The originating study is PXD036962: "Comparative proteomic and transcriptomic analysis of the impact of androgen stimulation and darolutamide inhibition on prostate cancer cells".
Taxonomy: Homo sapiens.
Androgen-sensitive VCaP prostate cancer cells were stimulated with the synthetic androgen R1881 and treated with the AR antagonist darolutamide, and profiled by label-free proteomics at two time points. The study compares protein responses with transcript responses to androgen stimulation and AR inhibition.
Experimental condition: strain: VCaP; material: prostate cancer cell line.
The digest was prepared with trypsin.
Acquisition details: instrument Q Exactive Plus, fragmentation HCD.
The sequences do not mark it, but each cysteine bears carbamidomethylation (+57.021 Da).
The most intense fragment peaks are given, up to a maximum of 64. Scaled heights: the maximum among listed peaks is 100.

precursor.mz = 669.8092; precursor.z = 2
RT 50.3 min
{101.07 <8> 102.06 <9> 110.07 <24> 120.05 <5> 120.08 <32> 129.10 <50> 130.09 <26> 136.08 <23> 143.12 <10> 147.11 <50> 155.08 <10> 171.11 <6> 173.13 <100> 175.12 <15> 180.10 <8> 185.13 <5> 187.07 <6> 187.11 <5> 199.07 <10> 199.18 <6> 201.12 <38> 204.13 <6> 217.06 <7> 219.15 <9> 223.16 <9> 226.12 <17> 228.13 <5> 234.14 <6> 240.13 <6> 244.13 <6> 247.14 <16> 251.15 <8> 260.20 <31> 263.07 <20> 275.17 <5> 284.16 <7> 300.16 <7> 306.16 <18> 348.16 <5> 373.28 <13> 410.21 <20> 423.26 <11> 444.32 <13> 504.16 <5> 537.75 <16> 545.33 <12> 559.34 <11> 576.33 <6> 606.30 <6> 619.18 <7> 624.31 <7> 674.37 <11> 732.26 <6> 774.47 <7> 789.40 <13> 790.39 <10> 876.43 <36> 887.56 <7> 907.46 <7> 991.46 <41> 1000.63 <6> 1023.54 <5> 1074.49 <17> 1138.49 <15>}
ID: SLM[Oxidation]DSDDDALLK (confidence 99%)
Formula: C54H91N13O24S
Protein's organism: Homo sapiens
Precursor neutral mass: 1337.604 Da
Peak labels:
y1-H2O+ 129.10
y1-NH3+ 130.09
y1+ 147.11
a2+ 173.13
int(AL) 185.13
int(DA) 187.07
b2+ 201.12
y2+ 260.20
int(M[Oxidation]D) 263.07
b3-CH4SO+ 284.16
int(DAL) 300.16
b3+ 348.16
y3+ 373.28
y4+ 444.32
y5+ 559.34
y6+ 674.37
y7+ 789.40
y8+ 876.43
y9+ 991.46
y10-CH4SO+ 1074.49
y10+ 1138.49
Likely co-fragmented peptide: HLAGSASPSVVLITKPTTVK [z=3] - b2+ 251.15, y5+ 545.33, b7+ 624.31, y7+ 774.47, y9+ 1000.63